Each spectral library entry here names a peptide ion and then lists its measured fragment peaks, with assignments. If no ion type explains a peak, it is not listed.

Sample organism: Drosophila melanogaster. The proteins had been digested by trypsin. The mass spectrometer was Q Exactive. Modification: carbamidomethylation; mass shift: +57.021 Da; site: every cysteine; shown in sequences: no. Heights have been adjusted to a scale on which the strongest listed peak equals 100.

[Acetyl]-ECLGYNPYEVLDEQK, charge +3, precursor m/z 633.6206
101.070; 14 (immonium Q)
102.056; 21 (immonium E)
129.102; 21 (y1-18)
130.086; 12 (y1-17)
136.076; 91 (immonium Y)
147.113; 12 (y1)
201.123; 12 (int. EV-28)
213.159; 5 (int. VL)
229.118; 18 (int. EV)
233.128; 38 (int. PY-28)
245.076; 8 (int. DE)
257.162; 8 (y2-18)
258.144; 14 (y2-17)
261.122; 16 (int. PY)
275.171; 17 (y2)
278.114; 5 (int. YN)
293.114; 5 (int. YE)
314.080; 20 (b2-18)
332.091; 24 (b2)
386.204; 25 (y3-18)
390.165; 21 (int. PYE)
404.211; 11 (y3)
427.163; 9 (b3-18)
445.175; 10 (b3)
448.218; 6 (int. LGYN)
484.186; 17 (b4-18)
502.198; 36 (b4)
519.240; 43 (y4)
665.254; 6 (b5)
731.391; 68 (y6)
779.300; 37 (b6)
842.423; 20 (y7-18)
860.437; 100 (y7)
1023.497; 11 (y8)
1120.548; 8 (y9)
Confidence in the match: 0.90